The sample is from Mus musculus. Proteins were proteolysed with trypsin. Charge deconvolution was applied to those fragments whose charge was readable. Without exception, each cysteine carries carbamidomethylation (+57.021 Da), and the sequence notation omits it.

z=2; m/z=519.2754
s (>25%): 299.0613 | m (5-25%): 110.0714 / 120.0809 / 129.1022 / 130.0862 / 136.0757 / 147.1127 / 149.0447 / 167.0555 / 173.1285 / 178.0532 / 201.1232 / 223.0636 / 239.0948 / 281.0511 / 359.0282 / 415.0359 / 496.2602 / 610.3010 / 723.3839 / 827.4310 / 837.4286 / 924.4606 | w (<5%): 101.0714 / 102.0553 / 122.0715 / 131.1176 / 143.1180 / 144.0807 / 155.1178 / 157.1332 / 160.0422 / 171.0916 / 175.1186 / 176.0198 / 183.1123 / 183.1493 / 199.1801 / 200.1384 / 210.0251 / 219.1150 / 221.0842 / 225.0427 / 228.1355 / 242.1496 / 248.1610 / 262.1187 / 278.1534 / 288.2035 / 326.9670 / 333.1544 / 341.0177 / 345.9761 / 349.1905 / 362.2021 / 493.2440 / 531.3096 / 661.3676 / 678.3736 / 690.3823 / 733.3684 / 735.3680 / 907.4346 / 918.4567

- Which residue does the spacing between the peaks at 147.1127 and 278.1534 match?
  Gap of 131.0407 observed, consistent with residue mass 131.0405 for methionine (M).

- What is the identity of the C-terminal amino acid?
  Lysine (K)

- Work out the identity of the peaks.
  147.1127 y1 +K, 278.1534 y2 +M, 349.1905 y3 +A, 496.2602 y4 +F, 610.3010 y5 +N, 723.3839 y6 +L, 837.4286 y7 +N, 924.4606 y8 +S, 201.1232 b2 +LS, 129.1022 y1-H2O, 130.0862 y1-NH3, 907.4346 y8-NH3, 183.1123 b2-H2O, 173.1285 a2, 333.1544 internal NFA, 120.0809 F immonium

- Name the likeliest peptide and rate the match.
  LSNLNFAMK - 99%

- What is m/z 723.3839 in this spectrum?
  m/z 723.3839 represents y6, namely the last 6 residues (LNFAMK), charge 1+.